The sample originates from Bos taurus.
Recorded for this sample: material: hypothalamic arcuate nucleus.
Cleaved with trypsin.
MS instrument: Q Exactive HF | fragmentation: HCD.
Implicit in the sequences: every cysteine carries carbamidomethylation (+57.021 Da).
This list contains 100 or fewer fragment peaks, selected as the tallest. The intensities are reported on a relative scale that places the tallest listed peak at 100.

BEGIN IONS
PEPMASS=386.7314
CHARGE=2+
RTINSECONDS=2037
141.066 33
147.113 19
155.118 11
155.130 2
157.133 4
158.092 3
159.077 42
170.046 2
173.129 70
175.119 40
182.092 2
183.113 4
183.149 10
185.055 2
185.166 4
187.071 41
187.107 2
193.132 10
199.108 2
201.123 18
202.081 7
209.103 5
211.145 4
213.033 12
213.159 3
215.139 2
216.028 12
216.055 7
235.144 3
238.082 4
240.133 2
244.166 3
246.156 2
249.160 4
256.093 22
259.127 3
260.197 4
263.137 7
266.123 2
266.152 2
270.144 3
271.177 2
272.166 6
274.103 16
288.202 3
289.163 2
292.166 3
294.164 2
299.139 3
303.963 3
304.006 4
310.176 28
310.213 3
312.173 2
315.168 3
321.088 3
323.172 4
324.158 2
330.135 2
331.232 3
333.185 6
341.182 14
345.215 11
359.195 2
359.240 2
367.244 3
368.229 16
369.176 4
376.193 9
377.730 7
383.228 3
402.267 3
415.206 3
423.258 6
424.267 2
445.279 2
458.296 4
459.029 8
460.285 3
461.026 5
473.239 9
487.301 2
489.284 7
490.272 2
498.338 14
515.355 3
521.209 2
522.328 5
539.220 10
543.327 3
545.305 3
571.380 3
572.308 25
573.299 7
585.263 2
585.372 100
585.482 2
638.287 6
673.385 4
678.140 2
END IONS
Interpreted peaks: 147.113 y1, 345.215 y3, 377.730 prec-H2O++, 202.081 b2, 458.296 y4, 315.168 b3, 571.380 y5, 185.055 b2-NH3
Peptide candidates:
* SNLLPTK - medium, 80%
Measured neutral mass: 771.448 Da